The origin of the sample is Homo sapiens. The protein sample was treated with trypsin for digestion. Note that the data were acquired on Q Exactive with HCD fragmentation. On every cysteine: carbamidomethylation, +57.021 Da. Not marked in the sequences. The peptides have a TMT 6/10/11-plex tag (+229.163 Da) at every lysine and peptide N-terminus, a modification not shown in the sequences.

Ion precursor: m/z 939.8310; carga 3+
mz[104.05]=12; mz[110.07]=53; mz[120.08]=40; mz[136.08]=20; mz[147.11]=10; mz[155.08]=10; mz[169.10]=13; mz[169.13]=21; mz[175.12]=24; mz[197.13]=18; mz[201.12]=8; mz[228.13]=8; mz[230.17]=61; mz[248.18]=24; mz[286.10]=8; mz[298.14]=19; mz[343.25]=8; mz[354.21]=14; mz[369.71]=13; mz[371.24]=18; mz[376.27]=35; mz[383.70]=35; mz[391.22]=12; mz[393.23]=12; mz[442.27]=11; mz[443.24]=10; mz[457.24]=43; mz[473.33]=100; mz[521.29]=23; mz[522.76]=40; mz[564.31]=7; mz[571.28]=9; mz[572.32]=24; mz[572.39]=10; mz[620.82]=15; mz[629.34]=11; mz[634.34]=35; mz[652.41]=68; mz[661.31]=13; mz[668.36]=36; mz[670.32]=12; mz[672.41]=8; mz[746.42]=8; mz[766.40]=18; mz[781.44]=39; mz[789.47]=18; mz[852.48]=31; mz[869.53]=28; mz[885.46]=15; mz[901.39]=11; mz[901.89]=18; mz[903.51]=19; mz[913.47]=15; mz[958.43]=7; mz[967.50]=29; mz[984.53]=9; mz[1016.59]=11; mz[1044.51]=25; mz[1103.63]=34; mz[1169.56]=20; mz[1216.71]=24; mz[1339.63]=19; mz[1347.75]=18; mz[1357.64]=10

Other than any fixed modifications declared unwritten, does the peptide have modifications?
No, none to report.

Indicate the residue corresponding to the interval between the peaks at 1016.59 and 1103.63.
The step is 87.04; serine (S) has residue mass 87.03 and matches it.

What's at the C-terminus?
R, arginine.

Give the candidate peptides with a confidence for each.
  YQFLADSDTSLMLSLNHPLAPVR - near certain

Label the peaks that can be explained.
y1 at 175.12; y3 at 371.24; y4 at 442.27; y6 at 652.41; y7 at 789.47; y8 at 903.51; y9 at 1016.59; y10 at 1103.63; y11 at 1216.71; y12 at 1347.75; y21+++ at 766.40; b1 at 393.23; b2 at 521.29; b3 at 668.36; b4 at 781.44; b5 at 852.48; b6 at 967.50; b8 at 1169.56; b10 at 1357.64; y3-NH3 at 354.21; b10-H2O at 1339.63; internal AP at 169.10; internal PV-CO at 169.13; internal PV at 197.13; internal SL at 201.12; internal LN at 228.13; imm. M at 104.05; imm. H at 110.07; imm. F at 120.08; imm. Y at 136.08; whole tag at 230.17